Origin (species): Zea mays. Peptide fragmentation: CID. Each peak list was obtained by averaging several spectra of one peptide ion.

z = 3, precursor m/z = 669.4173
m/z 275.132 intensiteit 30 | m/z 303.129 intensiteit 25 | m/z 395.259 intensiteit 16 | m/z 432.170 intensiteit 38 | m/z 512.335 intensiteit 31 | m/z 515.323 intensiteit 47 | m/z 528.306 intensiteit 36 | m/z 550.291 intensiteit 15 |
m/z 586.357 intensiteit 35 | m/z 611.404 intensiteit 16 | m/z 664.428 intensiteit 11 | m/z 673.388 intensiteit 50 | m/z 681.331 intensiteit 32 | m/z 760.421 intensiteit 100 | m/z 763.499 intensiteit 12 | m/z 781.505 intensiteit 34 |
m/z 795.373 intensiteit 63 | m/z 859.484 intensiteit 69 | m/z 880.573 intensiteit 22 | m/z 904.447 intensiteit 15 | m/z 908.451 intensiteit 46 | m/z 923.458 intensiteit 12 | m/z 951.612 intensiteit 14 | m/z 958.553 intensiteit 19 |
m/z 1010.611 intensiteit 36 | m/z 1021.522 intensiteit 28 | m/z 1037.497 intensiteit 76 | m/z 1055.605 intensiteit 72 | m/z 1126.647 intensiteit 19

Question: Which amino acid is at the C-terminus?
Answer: R (arginine).

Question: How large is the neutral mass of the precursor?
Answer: 2005.230 Da, obtained as 3 × (m/z − 1.00728).

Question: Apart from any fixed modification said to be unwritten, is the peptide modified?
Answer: No modification to report.

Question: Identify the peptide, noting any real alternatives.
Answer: VVTLVVGLVAPVVSSAGLAVR [confident]

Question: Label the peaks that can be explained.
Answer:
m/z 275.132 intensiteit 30 ? | m/z 303.129 intensiteit 25 internal-SSAG | m/z 395.259 intensiteit 16 b_4-18 | m/z 432.170 intensiteit 38 ? | m/z 512.335 intensiteit 31 b_5 | m/z 515.323 intensiteit 47 y_5 | m/z 528.306 intensiteit 36 y_11^2 | m/z 550.291 intensiteit 15 ? |
m/z 586.357 intensiteit 35 y_6 | m/z 611.404 intensiteit 16 b_6 | m/z 664.428 intensiteit 11 ? | m/z 673.388 intensiteit 50 y_7 | m/z 681.331 intensiteit 32 ? | m/z 760.421 intensiteit 100 y_8 | m/z 763.499 intensiteit 12 b_8-18 | m/z 781.505 intensiteit 34 b_8 |
m/z 795.373 intensiteit 63 ? | m/z 859.484 intensiteit 69 y_9 | m/z 880.573 intensiteit 22 b_9 | m/z 904.447 intensiteit 15 ? | m/z 908.451 intensiteit 46 ? | m/z 923.458 intensiteit 12 ? | m/z 951.612 intensiteit 14 b_10 | m/z 958.553 intensiteit 19 y_10 |
m/z 1010.611 intensiteit 36 ? | m/z 1021.522 intensiteit 28 ? | m/z 1037.497 intensiteit 76 ? | m/z 1055.605 intensiteit 72 y_11 | m/z 1126.647 intensiteit 19 y_12